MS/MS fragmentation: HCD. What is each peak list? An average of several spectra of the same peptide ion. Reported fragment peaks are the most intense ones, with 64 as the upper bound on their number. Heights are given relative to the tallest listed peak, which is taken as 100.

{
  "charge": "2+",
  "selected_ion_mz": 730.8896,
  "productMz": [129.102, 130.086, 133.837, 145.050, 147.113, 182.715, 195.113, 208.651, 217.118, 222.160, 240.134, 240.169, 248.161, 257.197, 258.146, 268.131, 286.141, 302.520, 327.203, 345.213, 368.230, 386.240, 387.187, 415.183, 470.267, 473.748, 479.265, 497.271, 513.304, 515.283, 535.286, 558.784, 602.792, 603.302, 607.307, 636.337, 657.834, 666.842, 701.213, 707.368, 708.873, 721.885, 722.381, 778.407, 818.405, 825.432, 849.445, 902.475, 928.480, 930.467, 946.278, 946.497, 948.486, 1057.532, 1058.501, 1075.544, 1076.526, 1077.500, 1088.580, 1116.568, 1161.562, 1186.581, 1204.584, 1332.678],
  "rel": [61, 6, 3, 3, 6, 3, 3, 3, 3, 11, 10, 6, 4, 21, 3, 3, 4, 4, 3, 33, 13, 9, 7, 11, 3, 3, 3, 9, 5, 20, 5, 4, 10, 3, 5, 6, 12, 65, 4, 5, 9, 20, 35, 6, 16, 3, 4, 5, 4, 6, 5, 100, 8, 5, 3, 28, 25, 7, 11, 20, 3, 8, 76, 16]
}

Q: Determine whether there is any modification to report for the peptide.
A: Yes, the peptide is modified: a sodium ion in place of a proton on E4.

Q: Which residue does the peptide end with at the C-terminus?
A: It is lysine (K).

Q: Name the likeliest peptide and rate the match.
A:
- KKEEPAAATPAPTK and a sodium ion in place of a proton (+21.982 Da), position not fixed by the fragments [98%]

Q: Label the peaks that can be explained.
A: 147.113 -> y1 +K, 248.161 -> y2 +T, 345.213 -> y3 +P, 513.304 -> y5 +PA, 1075.544 -> y11, 1204.584 -> y12 +E, 602.792 -> y12(2+), 1332.678 -> y13 +K, 666.842 -> y13(2+), 257.197 -> b2 +KK, 386.240 -> b3 +E, 948.486 -> b9, 1116.568 -> b11 +PA, 558.784 -> b11(2+), 607.307 -> b12(2+) +P, 657.834 -> b13(2+) +T, 129.102 -> y1-H2O, 130.086 -> y1-NH3, 327.203 -> y3-H2O, 1057.532 -> y11-H2O, 1186.581 -> y12-H2O, 240.169 -> b2-NH3, 368.230 -> b3-H2O, 930.467 -> b9-H2O, 1088.580 -> a11, 721.885 -> p-H2O(2+), 722.381 -> p-NH3(2+), 240.134 -> int PAA, 258.146 -> int KE, 603.302 -> y12(2+) M+1

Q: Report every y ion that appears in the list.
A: y1, y2, y3, y5, y11, y12 and y13.